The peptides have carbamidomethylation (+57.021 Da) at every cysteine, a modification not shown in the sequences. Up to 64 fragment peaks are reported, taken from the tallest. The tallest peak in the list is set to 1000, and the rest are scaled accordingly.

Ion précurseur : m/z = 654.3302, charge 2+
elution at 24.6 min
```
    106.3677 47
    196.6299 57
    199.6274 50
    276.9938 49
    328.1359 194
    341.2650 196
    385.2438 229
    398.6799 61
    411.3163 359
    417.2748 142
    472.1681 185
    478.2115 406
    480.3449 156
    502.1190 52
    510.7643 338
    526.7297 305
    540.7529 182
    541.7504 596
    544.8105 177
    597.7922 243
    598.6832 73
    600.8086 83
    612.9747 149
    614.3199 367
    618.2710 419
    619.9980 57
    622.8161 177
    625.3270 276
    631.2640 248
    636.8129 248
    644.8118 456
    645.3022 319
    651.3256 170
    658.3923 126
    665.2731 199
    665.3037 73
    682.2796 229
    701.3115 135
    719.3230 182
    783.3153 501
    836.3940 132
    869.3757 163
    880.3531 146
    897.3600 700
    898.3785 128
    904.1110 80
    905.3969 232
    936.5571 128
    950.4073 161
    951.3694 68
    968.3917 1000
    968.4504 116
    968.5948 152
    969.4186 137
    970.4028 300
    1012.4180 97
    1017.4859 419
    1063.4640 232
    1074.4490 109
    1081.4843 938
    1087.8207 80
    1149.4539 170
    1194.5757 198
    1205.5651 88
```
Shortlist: {"ILIANTGM(ox)DTDK": 0.99}
PTMs: oxidation on M8; Precursor error: +1.5 ppm; Share of listed intensity explained: 39%; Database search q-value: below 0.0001; Species: Homo sapiens; Measured neutral mass: 1306.646 Da
Annotation: {"y4": 478.2115, "y6": 682.2796, "y7": 783.3153, "y8": 897.3600, "y9": 968.3917, "y10": 1081.4843, "y11": 1194.5757, "y11++": 597.7922, "y6-CH4SO": 618.2710, "y7-CH4SO": 719.3230, "y9-H2O": 950.4073, "y9-NH3": 951.3694, "y10-CH4SO": 1017.4859, "y10-H2O": 1063.4640}

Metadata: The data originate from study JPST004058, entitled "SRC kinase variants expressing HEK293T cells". Organism of origin: Homo sapiens. Sample conditions: strain: HEK293T; material: cell lysate; extract: TiO2 phosphopeptide enrichment. Protein digestion was performed with trypsin.